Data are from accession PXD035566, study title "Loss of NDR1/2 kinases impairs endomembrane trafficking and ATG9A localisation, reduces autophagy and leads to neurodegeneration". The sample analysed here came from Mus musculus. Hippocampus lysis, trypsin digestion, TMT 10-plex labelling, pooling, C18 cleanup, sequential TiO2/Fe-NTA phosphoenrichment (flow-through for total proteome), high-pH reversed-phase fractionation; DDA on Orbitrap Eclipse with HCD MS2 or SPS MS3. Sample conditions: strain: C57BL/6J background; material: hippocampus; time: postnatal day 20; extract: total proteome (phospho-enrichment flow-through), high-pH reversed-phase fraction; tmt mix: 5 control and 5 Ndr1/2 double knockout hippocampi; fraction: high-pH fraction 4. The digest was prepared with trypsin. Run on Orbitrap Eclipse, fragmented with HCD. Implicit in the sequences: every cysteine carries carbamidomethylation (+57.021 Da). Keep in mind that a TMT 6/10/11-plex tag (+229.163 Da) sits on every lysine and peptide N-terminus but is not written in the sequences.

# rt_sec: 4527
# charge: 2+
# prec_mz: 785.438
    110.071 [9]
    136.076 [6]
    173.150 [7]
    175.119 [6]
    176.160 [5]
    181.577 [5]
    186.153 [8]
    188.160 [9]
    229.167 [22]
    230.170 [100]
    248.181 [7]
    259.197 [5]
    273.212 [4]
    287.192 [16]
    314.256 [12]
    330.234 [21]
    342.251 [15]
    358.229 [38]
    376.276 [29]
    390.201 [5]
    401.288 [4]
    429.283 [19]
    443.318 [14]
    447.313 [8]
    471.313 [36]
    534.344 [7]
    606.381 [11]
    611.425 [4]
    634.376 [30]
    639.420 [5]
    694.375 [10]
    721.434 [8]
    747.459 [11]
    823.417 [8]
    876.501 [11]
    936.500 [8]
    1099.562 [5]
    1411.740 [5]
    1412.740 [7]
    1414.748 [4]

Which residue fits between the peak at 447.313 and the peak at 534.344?
For a gap of 87.031, the match is serine (S), with residue mass 87.032.

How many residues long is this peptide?
Length: 10 residues.

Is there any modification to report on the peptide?
Modifications to report: none.

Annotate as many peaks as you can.
376.276 (y1 +K), 447.313 (y2 +A), 534.344 (y3 +S), 694.375 (y4 +C), 823.417 (y5 +E), 936.500 (y6 +L), 1099.562 (y7 +Y), 287.192 (b1 +G), 358.229 (b2 +A), 471.313 (b3 +L), 634.376 (b4 +Y), 747.459 (b5 +L), 876.501 (b6 +E), 259.197 (a1), 330.234 (a2), 443.318 (a3), 606.381 (a4), 136.076 (imm(Y)), 230.170 (whole tag)

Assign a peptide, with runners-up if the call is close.
GALYLECSAK, probability 0.99